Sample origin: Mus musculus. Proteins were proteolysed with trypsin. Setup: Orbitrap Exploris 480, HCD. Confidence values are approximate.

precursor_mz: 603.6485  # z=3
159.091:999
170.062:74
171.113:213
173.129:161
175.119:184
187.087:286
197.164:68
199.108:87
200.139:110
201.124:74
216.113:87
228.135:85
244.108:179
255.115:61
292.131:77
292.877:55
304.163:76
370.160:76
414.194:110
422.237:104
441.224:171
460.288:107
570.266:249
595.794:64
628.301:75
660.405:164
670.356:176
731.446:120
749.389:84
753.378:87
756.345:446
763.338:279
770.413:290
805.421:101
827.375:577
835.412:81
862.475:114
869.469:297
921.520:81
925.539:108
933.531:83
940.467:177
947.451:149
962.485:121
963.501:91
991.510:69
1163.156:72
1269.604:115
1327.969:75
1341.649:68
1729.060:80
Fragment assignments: 159.091: immonium W, 175.119: y1, 200.139: int(IN-CO), 228.135: int(IN), 304.163: y2, 370.160: y5-NH3++, 414.194: y6++, 441.224: y3, 570.266: y4, 753.378: b13++, 756.345: y5, 770.413: b7, 827.375: y6, 869.469: b8, 940.467: y7, 1269.604: y10
Likeliest peptide: KINLADDVLAWEHER
Match confidence: 0.99
Molecular formula: C80H125N23O25
Theoretical neutral mass: 1807.9217 Da
Mass error: +1.1 ppm
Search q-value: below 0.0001
Protein: BOS complex subunit NCLN (Ncln, Q8VCM8)
Organism: Mus musculus
Order not shown by the fragments: K1-A5